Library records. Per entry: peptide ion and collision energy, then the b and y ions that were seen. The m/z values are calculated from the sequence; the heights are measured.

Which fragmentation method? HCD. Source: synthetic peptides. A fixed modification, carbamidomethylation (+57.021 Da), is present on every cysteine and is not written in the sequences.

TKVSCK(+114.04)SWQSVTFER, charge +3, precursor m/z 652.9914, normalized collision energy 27
175.119	80 <y1>
226.119	30 <y3(2+)>
230.150	250 <b2>
304.162	40 <y2>
329.218	130 <b3>
409.713	20 <b6(2+)>
416.250	50 <b4>
433.722	40 <y7(2+)>
451.230	140 <y3>
453.229	30 <b7(2+)>
526.762	20 <y8(2+)>
546.269	130 <b8(2+)>
552.278	540 <y4>
576.281	60 <b5>
610.298	140 <b9(2+)>
651.346	300 <y5>
653.814	40 <b10(2+)>
691.347	40 <y10(2+)>
703.348	30 <b11(2+)>
738.378	1000 <y6>
771.362	80 <y11(2+)>
814.878	110 <y12(2+)>
818.419	100 <b6>
864.412	210 <y13(2+)>
866.437	490 <y7>
905.451	130 <b7>
1052.516	120 <y8>
1091.530	90 <b8>
1139.548	110 <y9>
1381.686	20 <y10>

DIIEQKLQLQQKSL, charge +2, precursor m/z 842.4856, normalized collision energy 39
132.102	41 <y1>
219.134	82 <y2>
229.118	1000 <b2>
342.202	347 <b3>
347.229	286 <y3>
471.245	184 <b4>
475.287	41 <y4>
599.304	61 <b5>
603.346	41 <y5>
716.430	61 <y6>
727.398	20 <b6>
840.483	122 <b7>
844.489	20 <y7>
957.573	20 <y8>
968.541	82 <b8>
1081.625	20 <b9>
1085.668	20 <y9>

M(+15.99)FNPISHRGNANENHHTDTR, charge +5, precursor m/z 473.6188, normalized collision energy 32
175.119	50 <y1>
276.167	1000 <y2>
295.111	160 <b2>
315.154	130 <y5(2+)>
383.683	70 <y6(2+)>
391.194	40 <y3>
409.154	150 <b3>
440.705	40 <y7(2+)>
492.241	190 <y4>
505.226	30 <y8(2+)>
506.207	50 <b4>
553.588	80 <y14(3+)>
562.247	40 <y9(2+)>
582.599	570 <y15(3+)>
620.293	80 <y16(3+)>
629.300	200 <y5>
652.644	30 <y17(3+)>
683.298	20 <y12(2+)>
766.359	40 <y6>
880.402	10 <y7>

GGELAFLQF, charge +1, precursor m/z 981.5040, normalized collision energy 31
115.050	110 <b2>
166.086	30 <y1>
244.093	600 <b3>
294.145	510 <y2>
357.177	690 <b4>
407.229	180 <y3>
428.214	1000 <b5>
554.297	50 <y4>
575.282	990 <b6>
625.334	50 <y5>
688.366	280 <b7>
816.425	50 <b8>

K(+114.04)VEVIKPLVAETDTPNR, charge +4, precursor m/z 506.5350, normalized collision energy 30
175.119	150 <y1>
193.611	200 <y3(2+)>
244.135	90 <y4(2+)>
289.162	80 <y2>
341.218	20 <b8(3+)>
342.214	170 <b2>
386.215	1000 <y3>
454.782	20 <b7(2+)>
471.256	150 <b3>
487.262	560 <y4>
511.324	130 <b8(2+)>
560.858	230 <b9(2+)>
570.325	140 <b4>
596.377	260 <b10(2+)>
602.289	440 <y5>
660.898	130 <b11(2+)>
683.409	290 <b5>
703.337	300 <y6>
711.422	30 <b12(2+)>
768.935	70 <b13(2+)>
811.504	30 <b6>
832.380	50 <y7>
1021.640	20 <b8>

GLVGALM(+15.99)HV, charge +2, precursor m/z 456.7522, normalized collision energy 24
118.086	30 <y1>
171.113	280 <b2>
255.145	70 <y2>
270.181	140 <b3>
293.655	10 <y5(2+)>
322.165	10 <y6(2+)>
327.203	30 <b4>
371.699	590 <y7(2+)>
398.240	30 <b5>
402.181	60 <y3>
515.265	110 <y4>
586.302	130 <y5>
643.323	1000 <y6>
742.392	370 <y7>

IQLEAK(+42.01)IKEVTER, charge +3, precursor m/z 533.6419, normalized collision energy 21
242.150	180 <b2>
355.234	20 <b3>
558.325	40 <y9(2+)>
622.846	130 <y10(2+)>
633.320	10 <y5>
679.388	1000 <y11(2+)>
743.417	150 <y12(2+)>